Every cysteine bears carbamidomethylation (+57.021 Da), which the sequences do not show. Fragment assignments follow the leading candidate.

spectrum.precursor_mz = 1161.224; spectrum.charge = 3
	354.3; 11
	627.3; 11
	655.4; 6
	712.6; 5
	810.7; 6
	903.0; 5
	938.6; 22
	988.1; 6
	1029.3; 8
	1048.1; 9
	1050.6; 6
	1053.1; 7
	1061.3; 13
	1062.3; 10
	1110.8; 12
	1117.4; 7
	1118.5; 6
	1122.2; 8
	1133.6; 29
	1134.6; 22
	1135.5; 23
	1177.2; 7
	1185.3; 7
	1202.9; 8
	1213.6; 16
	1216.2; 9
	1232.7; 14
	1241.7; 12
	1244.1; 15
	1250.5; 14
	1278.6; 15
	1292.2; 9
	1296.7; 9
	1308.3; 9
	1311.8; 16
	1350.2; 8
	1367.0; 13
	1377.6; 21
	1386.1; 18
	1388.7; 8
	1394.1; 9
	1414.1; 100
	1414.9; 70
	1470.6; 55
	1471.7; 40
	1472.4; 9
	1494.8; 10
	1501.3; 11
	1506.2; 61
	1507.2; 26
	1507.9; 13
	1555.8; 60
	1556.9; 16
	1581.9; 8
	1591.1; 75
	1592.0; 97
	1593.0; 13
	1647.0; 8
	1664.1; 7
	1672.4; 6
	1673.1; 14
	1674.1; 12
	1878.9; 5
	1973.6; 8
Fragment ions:
mz,ion
1133.6,y9
1377.6,y11
1061.3,y17++
1414.1,y23++
1470.6,y24++
1506.2,y25++
1591.1,y27++
1672.4,y28++
655.4,b6
712.6,b7
1213.6,b11
1117.4,b19++
1581.9,y27-H2O++
354.3,b3-H2O
627.3,a6
Candidate: HYAVAIGCEIVFFVPDREEDFASYTEFLR with an M+1 precursor - 0.90
Explained intensity: 36%
Bonds covered: 11 of 28

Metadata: The analysed material came from Arabidopsis thaliana. Proteolysis was carried out with trypsin. Note that the instrument was LTQ Orbitrap Velos. Fragment tolerance: 0.5 m/z.